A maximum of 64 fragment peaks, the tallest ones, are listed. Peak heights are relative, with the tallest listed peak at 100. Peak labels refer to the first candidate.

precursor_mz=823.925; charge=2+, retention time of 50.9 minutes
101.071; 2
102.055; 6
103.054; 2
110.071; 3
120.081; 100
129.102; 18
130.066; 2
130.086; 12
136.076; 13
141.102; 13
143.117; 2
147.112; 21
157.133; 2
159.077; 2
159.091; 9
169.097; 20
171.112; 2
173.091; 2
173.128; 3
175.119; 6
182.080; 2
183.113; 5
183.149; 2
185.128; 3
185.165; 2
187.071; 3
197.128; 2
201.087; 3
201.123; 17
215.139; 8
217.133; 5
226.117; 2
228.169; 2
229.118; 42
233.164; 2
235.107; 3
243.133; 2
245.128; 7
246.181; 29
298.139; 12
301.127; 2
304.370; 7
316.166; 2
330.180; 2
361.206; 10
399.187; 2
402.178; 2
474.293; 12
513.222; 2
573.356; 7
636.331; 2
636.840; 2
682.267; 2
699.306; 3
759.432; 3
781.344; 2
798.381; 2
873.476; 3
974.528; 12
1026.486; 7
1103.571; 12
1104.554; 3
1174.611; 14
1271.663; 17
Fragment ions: y1 at 147.112, y2 at 246.181, y3 at 361.206, y4 at 474.293, y5 at 573.356, y6 at 759.432, y7 at 873.476, y8 at 974.528, y9 at 1103.571, y10 at 1174.611, y11 at 1271.663, y11²⁺ at 636.331, b2 at 229.118, y1-H2O at 129.102, y1-NH3 at 130.086, y2-H2O at 228.169, a2 at 201.123, PA-CO internal at 141.102, PA internal at 169.097, AE-CO internal at 173.091, AE internal at 201.087, FP-CO internal at 217.133, FP internal at 245.128, PAE internal at 298.139, NW internal at 301.127, FPA internal at 316.166, PAET internal at 399.187, TNW internal at 402.178, PAETNW internal at 699.306, imm E at 102.055, imm F at 120.081, imm W at 159.091
Top candidate: IDFPAETNWVLDVK
Probability: 99%
Other contenders: -
Calculated monoisotopic mass: 1645.8352 Da; Explained intensity: 80%; Cleavages seen: 12 of 13; Protein match: Uncharacterized protein (PCOR1329_LOCUS71577, A0ABN9X1M5); Location: 47-60; Measured neutral mass: 1645.835 Da; Order taken from the database: I1-D2

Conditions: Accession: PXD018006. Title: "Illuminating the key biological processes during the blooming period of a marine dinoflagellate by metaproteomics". Organism: Prorocentrum donghaiense. The digestion used trypsin. Precursors were fragmented using HCD; instrument: Q Exactive HF.